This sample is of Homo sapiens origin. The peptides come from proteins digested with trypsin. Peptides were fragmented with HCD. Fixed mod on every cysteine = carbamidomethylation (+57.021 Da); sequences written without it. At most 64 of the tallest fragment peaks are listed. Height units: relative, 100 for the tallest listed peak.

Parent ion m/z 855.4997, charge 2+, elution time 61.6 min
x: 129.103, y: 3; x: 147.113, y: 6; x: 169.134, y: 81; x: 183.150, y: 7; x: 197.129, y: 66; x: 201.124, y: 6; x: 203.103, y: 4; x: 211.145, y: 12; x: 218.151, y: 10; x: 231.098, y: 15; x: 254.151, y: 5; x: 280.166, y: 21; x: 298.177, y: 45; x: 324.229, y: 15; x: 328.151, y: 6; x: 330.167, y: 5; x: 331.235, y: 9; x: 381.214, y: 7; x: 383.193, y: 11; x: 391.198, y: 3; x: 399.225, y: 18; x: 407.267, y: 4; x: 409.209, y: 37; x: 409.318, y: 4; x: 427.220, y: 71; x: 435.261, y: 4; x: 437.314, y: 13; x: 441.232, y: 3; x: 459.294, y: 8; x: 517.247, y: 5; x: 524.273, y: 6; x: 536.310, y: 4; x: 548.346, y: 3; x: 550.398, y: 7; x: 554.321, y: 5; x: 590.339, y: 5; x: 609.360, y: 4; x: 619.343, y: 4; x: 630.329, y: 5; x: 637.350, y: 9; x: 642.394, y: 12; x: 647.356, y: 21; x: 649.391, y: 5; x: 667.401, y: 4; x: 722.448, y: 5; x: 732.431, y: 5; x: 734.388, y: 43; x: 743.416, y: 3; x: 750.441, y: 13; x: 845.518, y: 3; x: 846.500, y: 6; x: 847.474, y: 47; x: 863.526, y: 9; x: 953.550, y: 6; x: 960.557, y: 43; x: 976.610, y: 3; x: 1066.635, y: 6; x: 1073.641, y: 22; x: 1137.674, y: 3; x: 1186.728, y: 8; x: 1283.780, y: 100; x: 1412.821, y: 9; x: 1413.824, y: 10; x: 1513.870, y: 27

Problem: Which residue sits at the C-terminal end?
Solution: The residue is lysine (K).

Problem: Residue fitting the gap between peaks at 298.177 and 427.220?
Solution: The gap is 129.043, which matches glutamate (E), residue mass 129.043.

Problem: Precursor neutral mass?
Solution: 1708.985 Da [(m/z − 1.00728) × 2].

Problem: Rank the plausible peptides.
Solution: PVTEPLLLLSGMQLAK - secure, 99%

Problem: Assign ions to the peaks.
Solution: 147.11 y1, 218.15 y2, 331.24 y3, 459.29 y4, 590.34 y5, 647.36 y6, 734.39 y7, 847.47 y8, 960.56 y9, 1073.64 y10, 1186.73 y11, 1283.78 y12, 642.39 y12 2+, 1412.82 y13, 1513.87 y14, 197.13 b2, 298.18 b3, 427.22 b4, 524.27 b5, 750.44 b7, 863.53 b8, 976.61 b9, 129.10 y1-H2O, 201.12 y2-NH3, 630.33 y6-NH3, 280.17 b3-H2O, 409.21 b4-H2O, 619.34 b6-H2O, 732.43 b7-H2O, 845.52 b8-H2O, 169.13 a2, 399.23 a4, 722.45 a7, 846.50 p-H2O 2+, 183.15 internal PL-CO, 203.10 internal TE-CO, 211.15 internal PL, 231.10 internal TE, 324.23 internal PLL, 328.15 internal TEP, 330.17 internal VTE, 437.31 internal PLLL, 550.40 internal PLLLL, 1413.82 y13 isotope

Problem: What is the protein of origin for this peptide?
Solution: Fatty-acid amide hydrolase 2 (FAAH2, Q6GMR7), residues 43 to 58.

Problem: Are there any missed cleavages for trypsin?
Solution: Zero missed sites.